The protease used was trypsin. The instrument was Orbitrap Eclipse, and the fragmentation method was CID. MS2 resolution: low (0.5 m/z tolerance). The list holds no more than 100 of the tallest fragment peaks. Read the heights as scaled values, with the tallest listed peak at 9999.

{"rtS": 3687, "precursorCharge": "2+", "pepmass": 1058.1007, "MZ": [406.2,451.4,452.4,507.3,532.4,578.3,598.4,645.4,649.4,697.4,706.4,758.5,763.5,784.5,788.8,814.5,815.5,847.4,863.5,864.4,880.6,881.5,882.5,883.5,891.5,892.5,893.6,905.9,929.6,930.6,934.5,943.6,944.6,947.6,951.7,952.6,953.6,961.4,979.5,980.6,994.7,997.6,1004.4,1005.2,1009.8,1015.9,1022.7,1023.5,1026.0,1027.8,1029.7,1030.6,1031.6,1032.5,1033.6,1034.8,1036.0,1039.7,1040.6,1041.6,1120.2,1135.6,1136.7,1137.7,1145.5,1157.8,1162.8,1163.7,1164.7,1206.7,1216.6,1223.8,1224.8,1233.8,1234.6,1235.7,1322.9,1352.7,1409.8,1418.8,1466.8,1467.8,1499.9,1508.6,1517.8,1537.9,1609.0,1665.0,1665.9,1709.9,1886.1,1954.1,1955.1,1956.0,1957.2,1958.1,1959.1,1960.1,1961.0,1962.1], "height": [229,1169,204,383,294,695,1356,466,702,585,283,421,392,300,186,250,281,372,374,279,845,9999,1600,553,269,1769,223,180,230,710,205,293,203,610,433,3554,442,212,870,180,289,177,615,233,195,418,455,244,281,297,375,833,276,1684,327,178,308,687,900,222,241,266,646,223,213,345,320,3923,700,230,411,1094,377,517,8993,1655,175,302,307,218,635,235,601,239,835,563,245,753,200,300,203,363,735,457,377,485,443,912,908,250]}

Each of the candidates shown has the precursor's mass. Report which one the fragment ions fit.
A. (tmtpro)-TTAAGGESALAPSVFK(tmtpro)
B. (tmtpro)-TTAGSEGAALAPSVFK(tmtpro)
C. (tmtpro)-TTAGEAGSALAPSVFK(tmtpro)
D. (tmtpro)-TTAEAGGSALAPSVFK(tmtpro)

Selected: A, (tmtpro)-TTAAGGESALAPSVFK(tmtpro). Looking at matched b and y ions, we get 27 for A, 19 for B, 21 for C and 21 for D.

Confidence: confident
Labelled peaks:
ion	m/z
y5	881.5
b11	1234.6
b10	1163.7
y6	952.6
b7	892.5
b9-H2O	1032.5
b11 iso1	1235.7
y5 iso1	882.5
y2	598.4
y1	451.4
y9	1223.8
b8	979.5
b14	1517.8
b15	1665.0
b4	649.4
b10 iso1	1164.7
b3	578.3
y8	1136.7
y12	1466.8
b14-H2O	1499.9
y3	697.4
y13	1537.9
y6 iso1	953.6
b11-H2O	1216.6
b6	763.5
b2	507.3
y9 iso1	1224.8
y5-H2O	863.5
b9-H2O iso1	1033.6
y11	1409.8
y10	1352.7
y15	1709.9
y4	784.5
b5	706.4
a10	1135.6
y14	1609.0
y12 iso1	1467.8
b1	406.2
b7 iso1	893.6
y8 iso1	1137.7
b13	1418.8
b8-H2O	961.4
y1 iso1	452.4
b15 iso1	1665.9
b8 iso1	980.6